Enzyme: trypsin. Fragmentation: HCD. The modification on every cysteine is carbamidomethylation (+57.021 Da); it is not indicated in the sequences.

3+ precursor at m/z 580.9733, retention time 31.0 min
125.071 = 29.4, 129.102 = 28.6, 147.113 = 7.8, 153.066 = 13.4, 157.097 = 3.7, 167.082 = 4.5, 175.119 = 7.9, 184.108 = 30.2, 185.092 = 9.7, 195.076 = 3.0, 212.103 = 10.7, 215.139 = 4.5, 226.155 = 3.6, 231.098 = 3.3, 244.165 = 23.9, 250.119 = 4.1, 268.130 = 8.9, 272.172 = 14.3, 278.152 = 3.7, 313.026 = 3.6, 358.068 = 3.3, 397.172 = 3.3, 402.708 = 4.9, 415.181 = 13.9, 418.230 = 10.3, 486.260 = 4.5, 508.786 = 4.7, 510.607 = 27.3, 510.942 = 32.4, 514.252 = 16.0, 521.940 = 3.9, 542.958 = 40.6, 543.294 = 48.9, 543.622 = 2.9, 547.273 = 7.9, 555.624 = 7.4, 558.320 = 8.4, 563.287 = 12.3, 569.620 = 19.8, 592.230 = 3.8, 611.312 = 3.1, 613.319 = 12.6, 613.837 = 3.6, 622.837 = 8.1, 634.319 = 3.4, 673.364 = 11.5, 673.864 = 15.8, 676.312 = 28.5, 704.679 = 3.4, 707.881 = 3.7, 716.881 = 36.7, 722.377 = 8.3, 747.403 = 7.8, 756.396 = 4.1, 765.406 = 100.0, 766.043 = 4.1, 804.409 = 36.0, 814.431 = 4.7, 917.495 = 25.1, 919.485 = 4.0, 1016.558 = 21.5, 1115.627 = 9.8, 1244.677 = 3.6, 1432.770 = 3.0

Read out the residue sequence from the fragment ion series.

With m/z 580.9733 and charge 3+, the precursor has a neutral mass of 1739.898 Da.

The y-ion series, read from the C-terminus, with a start of 19.018 (water plus a proton):
y1 147.113: +128.095 = K
y2 244.165: +97.052 = P
y4 418.230: +174.065 = perhaps S + S
y5 547.273: +129.043 = E
y6 676.312: +129.039 = E
y7 804.409: +128.097 = K
y8 917.495: +113.086 = L/I
y9 1016.558: +99.063 = V
y10 1115.627: +99.069 = V
y11 1244.677: +129.050 = E
From the end of the y ladder to the whole peptide (MH+): 496.23 = a gap that this step does not resolve

From these steps alone: <496.23>EVVLKEE<174.065>PK. Read L as L or I.

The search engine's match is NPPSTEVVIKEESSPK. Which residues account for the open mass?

496.23 = NPPST (calculated 496.228)
174.065 = SS (calculated 174.064)
The whole peptide comes to 1739.894 Da, against 1739.898 measured.

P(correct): 0.99
Peak labels: 129.102 [y1-H2O] | 147.113 [y1] | 157.097 [y3-H2O^2+] | 167.082 [int. PS-H2O] | 184.108 [a2] | 185.092 [int. PS] | 195.076 [b2-NH3] | 212.103 [b2] | 226.155 [y2-H2O] | 231.098 [int. TE] | 244.165 [y2] | 402.708 [y7^2+] | 415.181 [int. PSTE] | 418.230 [y4] | 508.786 [y9^2+] | 510.607 [y14^3+] | 510.942 [y14^3+ M+1] | 514.252 [int. PSTEV] | 542.958 [y15^3+] | 543.294 [y15^3+ M+1] | 547.273 [y5] | 558.320 [y10^2+] | 613.319 [int. PSTEVV] | 613.837 [y11-H2O^2+] | 622.837 [y11^2+] | 673.364 [y12^2+] | 673.864 [y12^2+ M+1] | 676.312 [y6] | 707.881 [y13-H2O^2+] | 716.881 [y13^2+] | 756.396 [y14-H2O^2+] | 765.406 [y14^2+] | 804.409 [y7] | 917.495 [y8] | 919.485 [b9-H2O] | 1016.558 [y9] | 1115.627 [y10] | 1244.677 [y11]